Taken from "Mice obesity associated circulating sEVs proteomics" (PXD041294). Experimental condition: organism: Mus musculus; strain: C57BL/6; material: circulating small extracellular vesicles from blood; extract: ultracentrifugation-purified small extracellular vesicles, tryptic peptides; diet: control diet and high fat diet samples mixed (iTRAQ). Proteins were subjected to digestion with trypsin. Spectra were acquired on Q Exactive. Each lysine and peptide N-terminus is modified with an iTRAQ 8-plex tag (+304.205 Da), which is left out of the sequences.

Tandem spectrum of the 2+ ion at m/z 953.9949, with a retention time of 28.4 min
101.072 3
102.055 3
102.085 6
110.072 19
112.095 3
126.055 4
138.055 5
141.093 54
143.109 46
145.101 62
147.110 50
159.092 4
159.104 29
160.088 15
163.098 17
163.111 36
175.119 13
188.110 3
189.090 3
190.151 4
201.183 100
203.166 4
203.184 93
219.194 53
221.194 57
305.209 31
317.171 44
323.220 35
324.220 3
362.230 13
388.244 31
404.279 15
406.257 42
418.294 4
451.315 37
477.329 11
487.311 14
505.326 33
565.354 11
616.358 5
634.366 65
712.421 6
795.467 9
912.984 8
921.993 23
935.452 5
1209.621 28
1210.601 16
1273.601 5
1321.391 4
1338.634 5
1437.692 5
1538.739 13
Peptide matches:
1) TVEPM(ox)GEMFNK: 0.55
2) TVEPMGEM(ox)FNK: 0.40
Precursor neutral mass: 1905.975 Da
Peak assignments (first sequence): {"451.32": "y1 +K", "565.35": "y2 +N", "712.42": "y3 +F", "1273.60": "y8", "406.26": "b1 +T", "505.33": "b2 +V", "634.37": "b3 +E", "487.31": "b2-H2O", "616.36": "b3-H2O", "477.33": "a2", "921.99": "precursor-CH4SO 2+", "102.06": "Imm-E", "305.21": "tag ion"}